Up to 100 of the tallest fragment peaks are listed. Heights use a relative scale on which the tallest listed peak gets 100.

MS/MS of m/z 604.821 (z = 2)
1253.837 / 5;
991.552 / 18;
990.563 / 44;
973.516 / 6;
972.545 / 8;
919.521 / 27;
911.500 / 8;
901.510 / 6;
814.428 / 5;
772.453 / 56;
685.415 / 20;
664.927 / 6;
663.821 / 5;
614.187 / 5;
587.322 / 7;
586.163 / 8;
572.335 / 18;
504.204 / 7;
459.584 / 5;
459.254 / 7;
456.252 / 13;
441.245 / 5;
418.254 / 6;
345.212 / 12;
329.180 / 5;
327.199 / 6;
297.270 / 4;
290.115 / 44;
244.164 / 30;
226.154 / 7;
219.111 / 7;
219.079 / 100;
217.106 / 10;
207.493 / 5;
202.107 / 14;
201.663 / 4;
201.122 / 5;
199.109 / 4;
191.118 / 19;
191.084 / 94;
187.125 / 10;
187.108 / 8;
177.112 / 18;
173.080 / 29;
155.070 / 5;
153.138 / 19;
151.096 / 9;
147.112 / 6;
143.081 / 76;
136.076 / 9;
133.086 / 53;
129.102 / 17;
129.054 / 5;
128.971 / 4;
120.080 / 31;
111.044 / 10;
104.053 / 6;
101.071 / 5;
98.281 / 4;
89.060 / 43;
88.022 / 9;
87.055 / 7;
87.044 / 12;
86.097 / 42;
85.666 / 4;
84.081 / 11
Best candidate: SMAFSILNTPK
Reliability: 0.99
Lower-ranked matches: none found
Theoretical neutral mass: 1207.6271 Da
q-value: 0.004
Protein match: Nuclear mitotic apparatus protein 1 (NUMA1, Q14980)
Neutral mass: 1207.627 Da
Order not fixed by the main ion series: S1-M2
Fragment assignments: 84.081 immonium K-NH3, 86.097 immonium L/I, 87.055 immonium N, 104.053 immonium M, 120.080 immonium F, 129.102 y1-H2O, 147.112 y1, 191.084 a2, 191.118 int AF-CO, 199.109 int TP, 201.122 int SI, 219.079 b2, 219.111 int AF, 226.154 y2-H2O, 244.164 y2, 290.115 b3, 327.199 y3-H2O, 329.180 int LNT, 345.212 y3, 441.245 y4-H2O, 459.254 y4, 572.335 y5, 685.415 y6, 772.453 y7, 901.510 y8-H2O, 919.521 y8, 972.545 y9-H2O, 990.563 y9

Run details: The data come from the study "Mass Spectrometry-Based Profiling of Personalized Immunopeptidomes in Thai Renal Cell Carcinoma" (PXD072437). The analysed material came from Homo sapiens. Sample details: material: kidney tumour tissue; clinical group: renal cell carcinoma; extract: HLA class I immunopeptides (W6/32 immunoprecipitation); fraction: 6. The peptides were analyzed without enzymatic digestion. Spectra were acquired on Q Exactive HF.